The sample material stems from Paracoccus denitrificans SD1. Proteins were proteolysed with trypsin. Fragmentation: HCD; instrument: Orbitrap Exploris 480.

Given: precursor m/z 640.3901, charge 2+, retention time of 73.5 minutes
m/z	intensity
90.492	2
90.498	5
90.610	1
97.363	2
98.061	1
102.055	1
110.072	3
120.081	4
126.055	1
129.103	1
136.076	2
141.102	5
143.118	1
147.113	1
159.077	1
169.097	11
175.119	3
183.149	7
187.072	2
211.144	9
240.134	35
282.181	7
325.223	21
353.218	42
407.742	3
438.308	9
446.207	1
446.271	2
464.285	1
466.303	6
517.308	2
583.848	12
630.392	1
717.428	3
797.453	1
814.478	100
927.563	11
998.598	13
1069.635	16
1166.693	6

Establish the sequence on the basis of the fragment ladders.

A precursor at m/z 640.3901 with charge 2+ means a neutral mass of 1278.766 Da.

y series, C-terminal residue first, counted from water plus a proton (19.018):
y1 175.119: +156.101 = R
y 446.271: +271.152 = a gap that this step does not resolve
y 517.308: +71.037 = A
y 630.392: +113.084 = L/I
y 717.428: +87.036 = S
y 814.478: +97.050 = P
y 927.563: +113.085 = L/I
y 998.598: +71.035 = A
y 1069.635: +71.037 = A
y 1166.693: +97.058 = P
Last y ion to whole peptide (MH+): 113.08 = L/I

Reading from the N-terminal end, the b series starts at a proton (1.007):
b2 211.144: +210.137 = possibly L/I + P
b3 282.181: +71.037 = A
b4 353.218: +71.037 = A
b5 466.303: +113.085 = L/I

Combined: LPAALPSLA(271.152 Da)R. These steps give only the mass of each gap. Each L may be isoleucine.

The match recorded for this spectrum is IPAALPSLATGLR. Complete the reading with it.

271.152 Da is TGL, whose residues add up to 271.153.
Its calculated mass is 1278.766 Da, and the precursor gives 1278.766.

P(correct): 0.99
Fragment assignments:
y1 175.119
y4 446.271
y5 517.308
y6 630.392
y7 717.428
y8 814.478
y8++ 407.742
y9 927.563
y9++ 464.285
y10 998.598
y11 1069.635
y12 1166.693
y12++ 583.848
b2 211.144
b3 282.181
b4 353.218
b5 466.303
y8-NH3 797.453
a2 183.149
a4 325.223
a5 438.308
internal PA-CO 141.102
internal TG 159.077
internal PA 169.097
internal PAA 240.134